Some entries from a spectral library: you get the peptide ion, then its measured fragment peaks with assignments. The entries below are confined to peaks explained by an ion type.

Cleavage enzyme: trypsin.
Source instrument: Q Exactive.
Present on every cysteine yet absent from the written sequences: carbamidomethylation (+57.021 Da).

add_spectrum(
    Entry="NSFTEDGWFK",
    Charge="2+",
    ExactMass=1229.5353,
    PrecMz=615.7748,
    mz=[120.0806, 129.1021, 130.0860, 147.1124, 159.0910, 174.0868, 184.0708, 202.0815, 207.1122, 235.1075, 244.1082, 276.1685, 294.1805, 302.0976, 331.1383, 332.1217, 349.1502, 359.1346, 480.2586, 537.2810, 561.2278, 652.3093, 781.3557, 882.3956, 1029.4619],
    intensity=[100, 22, 11, 24, 24, 40, 6, 17, 27, 3, 9, 4, 36, 9, 9, 4, 7, 9, 5, 23, 12, 19, 12, 40, 9],
    assignment=["F immonium", "y1-H2O", "y1-NH3", "y1", "W immonium", "a2", "b2-H2O", "b2", "internal-SF-CO", "internal-SF", "internal-GW", "y2-H2O", "y2", "internal-EDG", "b3-H2O", "b3-NH3", "b3", "internal-DGW", "y3", "y4", "b5-H2O", "y5", "y6", "y7", "y8"]
)
Conf.: confident

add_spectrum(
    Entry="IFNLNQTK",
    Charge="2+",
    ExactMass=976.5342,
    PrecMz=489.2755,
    mz=[84.0453, 84.0817, 86.0971, 101.0716, 120.0812, 129.1027, 130.0869, 147.1134, 200.1397, 228.1347, 233.1655, 243.1093, 248.1607, 261.1599, 262.1191, 342.1784, 344.1577, 358.2097, 359.1948, 375.2039, 376.2200, 470.2380, 473.2365, 603.3459, 700.3646, 717.3894, 847.4354, 864.4579],
    intensity=[3, 3, 100, 1, 30, 4, 2, 3, 3, 5, 28, 3, 4, 5, 4, 2, 2, 3, 4, 3, 3, 2, 5, 11, 8, 30, 3, 17],
    assignment=["Q-NH3 immonium", "K-NH3 immonium", "L/I immonium", "Q immonium", "F immonium", "y1-H2O", "y1-NH3", "y1", "internal-NL-CO", "internal-NL", "a2", "internal-NQ", "y2", "b2", "internal-FN", "internal-NLN", "internal-NQT", "y3-H2O", "y6^2+", "b3", "y3", "internal-NLNQ", "y4-NH3", "y5", "y6-NH3", "y6", "y7-NH3", "y7"]
)
Conf.: confident

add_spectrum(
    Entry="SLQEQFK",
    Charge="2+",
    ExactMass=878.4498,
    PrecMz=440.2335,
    mz=[84.0449, 84.0814, 86.0972, 101.0714, 120.0810, 129.1025, 130.0866, 147.1132, 173.1289, 201.1237, 240.0984, 258.1089, 276.1353, 276.1712, 294.1817, 368.1562, 386.1672, 404.2302, 405.2137, 422.2408, 533.2728, 551.2840, 661.3312, 662.3158, 679.3419],
    intensity=[7, 16, 43, 18, 5, 17, 8, 13, 100, 9, 6, 7, 2, 2, 13, 5, 7, 4, 9, 5, 5, 9, 17, 28, 16],
    assignment=["E-H2O immonium", "K-NH3 immonium", "L/I immonium", "Q immonium", "F immonium", "y1-H2O", "y1-NH3", "y1", "a2", "b2", "internal-QE-H2O", "internal-QE", "internal-QF", "y2-H2O", "y2", "internal-QEQ-H2O", "internal-QEQ", "y3-H2O", "y3-NH3", "y3", "y4-H2O", "y4", "y5-H2O", "y5-NH3", "y5"]
)
Conf.: confident

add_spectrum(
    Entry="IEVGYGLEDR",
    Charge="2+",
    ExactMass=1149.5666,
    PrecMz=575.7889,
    mz=[102.0550, 112.0871, 136.0752, 143.1172, 158.0918, 171.1124, 175.1183, 193.0966, 201.1224, 215.1384, 221.0901, 225.1223, 229.1175, 243.1329, 273.1175, 278.1124, 290.1462, 391.1943, 419.1881, 532.2682, 572.2721, 589.2937, 752.3580, 809.3741, 908.4413, 1019.4688, 1037.4736],
    intensity=[22, 4, 42, 4, 8, 4, 75, 4, 11, 80, 3, 3, 3, 82, 6, 8, 20, 9, 5, 8, 3, 35, 16, 100, 96, 4, 24],
    assignment=["E immonium", "R-NH3 immonium", "Y immonium", "internal-GL-CO", "y1-NH3", "internal-GL", "y1", "internal-GY-CO", "internal-EV-CO", "a2", "internal-GY", "b2-H2O", "internal-EV", "b2", "y2-NH3", "internal-GYG", "y2", "internal-GYGL", "y3", "y4", "y5-NH3", "y5", "y6", "y7", "y8", "y9-H2O", "y9"]
)
Conf.: confident